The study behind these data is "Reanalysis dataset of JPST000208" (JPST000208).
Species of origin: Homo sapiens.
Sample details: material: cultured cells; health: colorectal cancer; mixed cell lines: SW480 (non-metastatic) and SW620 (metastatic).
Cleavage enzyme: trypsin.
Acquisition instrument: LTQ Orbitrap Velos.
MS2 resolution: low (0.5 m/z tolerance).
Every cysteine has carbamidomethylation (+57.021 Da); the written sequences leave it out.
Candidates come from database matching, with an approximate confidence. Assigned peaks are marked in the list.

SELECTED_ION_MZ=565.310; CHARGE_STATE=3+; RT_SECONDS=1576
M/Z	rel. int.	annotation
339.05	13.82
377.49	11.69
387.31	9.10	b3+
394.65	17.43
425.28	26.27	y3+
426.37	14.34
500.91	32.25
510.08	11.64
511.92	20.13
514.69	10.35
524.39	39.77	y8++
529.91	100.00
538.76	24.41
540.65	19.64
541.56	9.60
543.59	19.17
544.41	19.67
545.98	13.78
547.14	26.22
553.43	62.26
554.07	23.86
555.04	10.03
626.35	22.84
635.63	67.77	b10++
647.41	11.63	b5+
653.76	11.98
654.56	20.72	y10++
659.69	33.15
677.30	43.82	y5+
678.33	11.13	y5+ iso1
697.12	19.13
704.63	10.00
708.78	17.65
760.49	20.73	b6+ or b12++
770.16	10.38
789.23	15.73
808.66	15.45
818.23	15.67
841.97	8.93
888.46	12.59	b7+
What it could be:
1. RTELFLKEHDHLR (99%)
Mods: none
Elemental formula: C75H120N24O21
Explained intensity: 29%
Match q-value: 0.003
Protein: Golgi SNAP receptor complex member 1 (GOSR1, O95249)
Location: 159-171
Species: Homo sapiens
Neutral mass: 1692.908 Da
Order not shown by the fragments: R1-E3, L4-F5, L6-K7, H9-D10, H11-R13